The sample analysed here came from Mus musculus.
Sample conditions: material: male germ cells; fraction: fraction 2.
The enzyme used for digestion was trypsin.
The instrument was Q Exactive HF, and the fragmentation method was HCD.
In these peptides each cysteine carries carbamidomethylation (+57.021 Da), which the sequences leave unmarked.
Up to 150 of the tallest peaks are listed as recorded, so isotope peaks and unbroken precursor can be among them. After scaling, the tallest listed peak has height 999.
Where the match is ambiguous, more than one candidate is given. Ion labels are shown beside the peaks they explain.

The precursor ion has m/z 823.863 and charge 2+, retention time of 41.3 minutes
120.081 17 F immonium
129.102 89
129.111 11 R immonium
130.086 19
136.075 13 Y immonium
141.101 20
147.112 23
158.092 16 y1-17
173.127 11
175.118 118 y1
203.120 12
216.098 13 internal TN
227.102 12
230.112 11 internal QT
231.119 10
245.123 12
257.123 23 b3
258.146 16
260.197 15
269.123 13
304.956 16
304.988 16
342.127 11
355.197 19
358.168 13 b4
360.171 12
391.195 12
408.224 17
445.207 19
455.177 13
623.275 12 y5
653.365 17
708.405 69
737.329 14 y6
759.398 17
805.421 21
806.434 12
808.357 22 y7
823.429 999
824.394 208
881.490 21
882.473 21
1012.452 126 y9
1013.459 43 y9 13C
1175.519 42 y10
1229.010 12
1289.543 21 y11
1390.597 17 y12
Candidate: AGQTNYGFANSTMER
Confidence: 0.99
PTMs: none | Molecular formula: C68H103N21O25S | Cleavages seen: 8 of 14